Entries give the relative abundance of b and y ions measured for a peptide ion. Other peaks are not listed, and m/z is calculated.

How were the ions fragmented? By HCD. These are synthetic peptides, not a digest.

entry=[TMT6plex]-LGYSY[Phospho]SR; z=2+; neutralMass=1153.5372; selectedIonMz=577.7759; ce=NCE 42
idx	m/z	intensidade	atribuição
1	175.119	1000	y1
2	262.151	140	y2
3	343.254	460	b1
4	400.276	420	b2
5	505.181	90	y3
6	563.339	520	b3
7	592.213	190	y4
8	650.371	590	b4
9	755.276	120	y5
10	812.297	610	y6
11	893.401	90	b5

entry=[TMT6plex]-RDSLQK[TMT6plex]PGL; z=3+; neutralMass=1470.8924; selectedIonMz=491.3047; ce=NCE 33
idx	m/z	intensidade	atribuição
1	132.102	30	y1
2	189.123	40	y2
3	251.153	420	b2²⁺
4	286.176	1000	y3
5	294.669	130	b3²⁺
6	322.221	30	y4²⁺
7	351.211	40	b4²⁺
8	415.240	240	b5²⁺
9	501.298	50	b2
10	593.869	900	b6²⁺
11	643.434	240	y4
12	670.906	40	b8²⁺
13	701.414	30	b4
14	771.493	50	y5
15	829.473	60	b5
16	884.577	30	y6
17	971.609	80	y7

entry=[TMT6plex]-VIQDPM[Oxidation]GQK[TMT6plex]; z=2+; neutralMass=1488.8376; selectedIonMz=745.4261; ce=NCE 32
idx	m/z	intensidade	atribuição
1	329.239	318	b1
2	376.276	136	y1
3	442.323	227	b2
4	561.356	91	y3
5	570.381	91	b3
6	685.408	1000	b4
7	805.444	500	y5
8	920.471	45	y6
9	1048.529	45	y7
10	1161.614	91	y8

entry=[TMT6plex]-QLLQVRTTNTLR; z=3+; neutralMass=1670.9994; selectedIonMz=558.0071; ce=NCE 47
idx	m/z	intensidade	atribuição
1	175.119	1000	y1
2	288.203	90	y2
3	358.229	860	b1
4	389.251	60	y3
5	471.313	920	b2
6	484.316	60	b6²⁺
7	503.294	90	y4
8	584.397	390	b3
9	604.341	100	y5
10	642.385	170	b9²⁺
11	657.896	70	y11²⁺
12	705.389	230	y6
13	712.456	230	b4
14	811.524	50	b5
15	1314.785	30	y11

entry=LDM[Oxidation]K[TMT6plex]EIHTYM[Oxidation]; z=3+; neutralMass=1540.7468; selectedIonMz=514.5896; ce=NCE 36
idx	m/z	intensidade	atribuição
1	166.053	1000	y1
2	229.118	380	b2
3	329.117	360	y2
4	367.209	80	b4²⁺
5	376.154	90	b3
6	430.164	150	y3
7	431.731	100	b5²⁺
8	488.273	40	b6²⁺
9	556.802	190	b7²⁺
10	567.223	280	y4
11	583.807	180	y7²⁺
12	607.326	140	b8²⁺
13	657.325	160	y8²⁺
14	680.307	120	y5
15	688.858	40	b9²⁺
16	714.839	270	y9²⁺
17	733.412	30	b4
18	809.350	110	y6
19	862.454	310	b5
20	975.538	120	b6

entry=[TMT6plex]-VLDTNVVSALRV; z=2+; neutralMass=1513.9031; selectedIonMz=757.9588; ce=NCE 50
idx	m/z	intensidade	atribuição
1	274.187	130	y2
2	329.239	1000	b1
3	387.271	50	y3
4	442.323	390	b2
5	458.309	40	y4
6	545.341	150	y5
7	557.350	950	b3
8	644.409	90	y6
9	658.397	380	b4
10	743.477	20	y7
11	772.440	880	b5
12	857.520	30	y8
13	871.509	150	b6
14	958.568	90	y9
15	1057.609	20	b8
16	1186.679	30	y11